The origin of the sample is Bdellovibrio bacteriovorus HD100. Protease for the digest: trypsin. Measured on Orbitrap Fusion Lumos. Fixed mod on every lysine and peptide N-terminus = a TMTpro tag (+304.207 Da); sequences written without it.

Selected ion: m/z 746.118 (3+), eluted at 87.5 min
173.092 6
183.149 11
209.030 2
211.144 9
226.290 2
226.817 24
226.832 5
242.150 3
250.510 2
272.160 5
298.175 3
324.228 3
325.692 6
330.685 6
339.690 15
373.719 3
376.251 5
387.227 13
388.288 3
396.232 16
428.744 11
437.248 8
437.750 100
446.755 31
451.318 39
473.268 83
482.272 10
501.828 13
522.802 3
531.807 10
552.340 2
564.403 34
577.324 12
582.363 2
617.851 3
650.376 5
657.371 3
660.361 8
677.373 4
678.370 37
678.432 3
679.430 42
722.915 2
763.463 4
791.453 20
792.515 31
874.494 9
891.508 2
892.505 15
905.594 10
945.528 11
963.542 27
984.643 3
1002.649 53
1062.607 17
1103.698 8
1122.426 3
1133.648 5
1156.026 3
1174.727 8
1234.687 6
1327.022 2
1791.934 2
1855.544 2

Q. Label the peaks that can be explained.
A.
451.32 → y1
564.40 → y2
679.43 → y3
792.52 → y4
905.59 → y5
1002.65 → y6
501.83 → y6^2
1103.70 → y7
1174.73 → y8
376.25 → b1
577.32 → b3
678.37 → b4
791.45 → b5
892.51 → b6
963.54 → b7
1062.61 → b8
1133.65 → b9
1234.69 → b10
984.64 → y6-H2O
660.36 → b4-H2O
874.49 → b6-H2O
945.53 → b7-H2O
650.38 → a4
763.46 → a5
173.09 → int(TA)
183.15 → int(PI-CO)
211.14 → int(PI)
242.15 → int(AVA)
272.16 → int(TAV)
324.23 → int(PIL)
552.34 → int(PILDL)

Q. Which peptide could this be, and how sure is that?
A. ASNTLTAVATPILDLK - 99%